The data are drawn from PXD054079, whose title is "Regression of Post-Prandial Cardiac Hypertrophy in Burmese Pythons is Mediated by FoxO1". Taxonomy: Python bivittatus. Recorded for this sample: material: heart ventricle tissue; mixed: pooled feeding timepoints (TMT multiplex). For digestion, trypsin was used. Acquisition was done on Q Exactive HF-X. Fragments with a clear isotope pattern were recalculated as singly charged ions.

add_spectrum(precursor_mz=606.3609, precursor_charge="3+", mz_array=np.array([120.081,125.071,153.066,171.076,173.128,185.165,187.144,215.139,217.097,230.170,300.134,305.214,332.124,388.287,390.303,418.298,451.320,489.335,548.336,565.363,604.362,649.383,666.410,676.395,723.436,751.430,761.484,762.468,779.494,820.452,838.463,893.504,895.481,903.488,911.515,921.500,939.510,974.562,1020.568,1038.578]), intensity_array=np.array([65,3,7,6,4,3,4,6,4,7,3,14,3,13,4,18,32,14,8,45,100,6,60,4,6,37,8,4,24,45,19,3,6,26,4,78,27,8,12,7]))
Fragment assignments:
120.081 imm(F)
187.144 internal LT-CO
215.139 internal LT
305.214 cleaved tag
390.303 a1
418.298 b1
451.320 y1
489.335 b2
548.336 y2-NH3
565.363 y2
604.362 b3
649.383 y3-NH3
666.410 y3
723.436 a4
751.430 b4
761.484 y4-H2O
762.468 y4-NH3
779.494 y4
820.452 b5-H2O
838.463 b5
911.515 a6
921.500 b6-H2O
939.510 b6
1020.568 b7-H2O
1038.578 b7
Candidates, best first: {"(tmtpro)-IADFSTVLTNK(tmtpro)": 0.99}
Bonds covered: 10 of 10
Source protein: Titin (TTN, A0A9F5I8Y1)
Residues whose order the peaks leave open: none